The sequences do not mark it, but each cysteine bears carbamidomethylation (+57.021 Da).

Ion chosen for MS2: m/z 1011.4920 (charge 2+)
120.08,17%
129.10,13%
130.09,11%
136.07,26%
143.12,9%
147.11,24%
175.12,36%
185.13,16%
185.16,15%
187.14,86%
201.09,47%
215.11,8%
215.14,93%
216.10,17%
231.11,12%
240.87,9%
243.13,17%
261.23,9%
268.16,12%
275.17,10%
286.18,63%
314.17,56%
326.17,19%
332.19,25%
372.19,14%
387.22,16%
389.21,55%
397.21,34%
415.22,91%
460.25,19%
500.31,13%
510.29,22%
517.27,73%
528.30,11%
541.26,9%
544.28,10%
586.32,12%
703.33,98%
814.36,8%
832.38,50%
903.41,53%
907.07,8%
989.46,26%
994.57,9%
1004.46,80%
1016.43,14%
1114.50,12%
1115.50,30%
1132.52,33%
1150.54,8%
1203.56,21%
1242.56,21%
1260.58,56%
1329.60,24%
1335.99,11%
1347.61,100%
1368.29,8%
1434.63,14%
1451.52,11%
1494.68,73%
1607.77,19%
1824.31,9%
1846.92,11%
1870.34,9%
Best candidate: TLAQ(deam)LFSGAQTAEGEGAGGGAK
Chance of being right: 99%
Elemental formula: C85H136N24O33 | Monoisotopic mass: 2020.9702 Da | Intensity explained: 82% | Backbone bonds with an ion: 18 of 21 | Taxon: Homo sapiens | Precursor neutral mass: 2020.969 Da | Order taken from the database: T1-L2, G14-E15, G20-A21
Annotated peaks: imm F (120.08), y1-H2O (129.10), y1-NH3 (130.09), y1 (147.11), internal LA (185.13), a2 (187.14), internal AQ(deam) (201.09), b2 (215.14), internal SGA (216.10), internal Q(deam)L (243.13), b3-H2O (268.16), y3 (275.17), b3 (286.18), internal LAQ(deam) (314.17), y4 (332.19), a4 (387.22), y5 (389.21), b4-H2O (397.21), b4 (415.22), y6 (460.25), a5 (500.31), b5-H2O (510.29), y7 (517.27), b5 (528.30), y9 (703.33), y10-H2O (814.36), y10 (832.38), y11 (903.41), y12 (1004.46), y13-H2O (1114.50), y13-NH3 (1115.50), y13 (1132.52), y14 (1203.56), y15-H2O (1242.56), y15 (1260.58), y16-H2O (1329.60), y16 (1347.61), y17 (1494.68), y18 (1607.77)

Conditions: The origin of the sample is Homo sapiens. Conditions of this sample: clinical group: histologically normal; time: adult; material: esophagus; extract: basic reversed-phase peptide fractionation; method: basic reversed-phase fractionation, LTQ Orbitrap Elite; fraction: 18. The digestion used trypsin. Fragmentation mode: HCD.